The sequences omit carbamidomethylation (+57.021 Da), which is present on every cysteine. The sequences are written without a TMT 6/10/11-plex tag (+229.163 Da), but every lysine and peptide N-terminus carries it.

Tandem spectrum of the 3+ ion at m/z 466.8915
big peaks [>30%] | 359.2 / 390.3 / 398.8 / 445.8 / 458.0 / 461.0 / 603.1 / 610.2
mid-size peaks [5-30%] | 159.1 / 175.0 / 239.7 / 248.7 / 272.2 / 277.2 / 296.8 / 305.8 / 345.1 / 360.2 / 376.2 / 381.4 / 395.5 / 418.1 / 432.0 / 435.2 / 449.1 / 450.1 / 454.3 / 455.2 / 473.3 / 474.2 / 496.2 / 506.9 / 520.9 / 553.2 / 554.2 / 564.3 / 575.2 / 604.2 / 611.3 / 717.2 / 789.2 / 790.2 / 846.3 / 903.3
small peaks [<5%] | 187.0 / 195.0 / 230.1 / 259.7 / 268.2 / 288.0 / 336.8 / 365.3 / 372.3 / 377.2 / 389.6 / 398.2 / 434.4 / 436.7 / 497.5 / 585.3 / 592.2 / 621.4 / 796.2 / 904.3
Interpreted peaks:
ion	m/z
y_1 +R	175.0
y_2 +P	272.2
y_3 +S	359.2
y_4 +H	496.2
y_4^2+	248.7
y_5 +G	553.2
y_5^2+	277.2
y_6 +G	610.2
y_6^2+	305.8
y_7 +W	796.2
y_7^2+	398.8
b_1 +D	345.1
b_3 +EE	603.1
b_4 +W	789.2
b_5 +G	846.3
b_6 +G	903.3
b_7^2+ +H	520.9
b_8^2+ +S	564.3
y_8-18^2+	454.3
a_3	575.2
parent-18^3+	461.0
immonium W	159.1
y_3 M+1	360.2
y_5 M+1	554.2
b_3 M+1	604.2
y_6 M+1	611.3
b_6 M+1	904.3
Interpretation: DEEWGGHSPR 0.99
Modified residues: only the fixed ones; Precursor error: -0.0 ppm; Cleavages seen: 8 of 9; Protein match: Lipolysis-stimulated lipoprotein receptor (LSR, Q86X29); Protein positions: 457-466; Protein's organism: Homo sapiens; Neutral mass: 1397.653 Da

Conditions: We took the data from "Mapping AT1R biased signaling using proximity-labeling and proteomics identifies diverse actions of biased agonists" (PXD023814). The analysed material came from Homo sapiens. The study maps proteins near the angiotensin II type 1 receptor (AT1R) after stimulation with six ligands of different bias (full agonist, partial agonist, G protein-biased and beta-arrestin-biased agonists) at 90 s, 10 min and 60 min, using APEX peroxidase proximity labeling in receptor-overexpressing cells. Biotinylated proteins were enriched and quantified by multiplexed TMT proteomics, with four independent experiments per time point. The sample: material: cells (streptavidin-enriched proximity-labeled proteins); genotype: doxycycline-inducible AT1R-APEX overexpression; extract: biotin-streptavidin enrichment; method: TMT multiplexed labeling, Orbitrap. Digestion of the proteins employed trypsin. Fragmentation method: CID. Fragment tolerance: 0.5 m/z.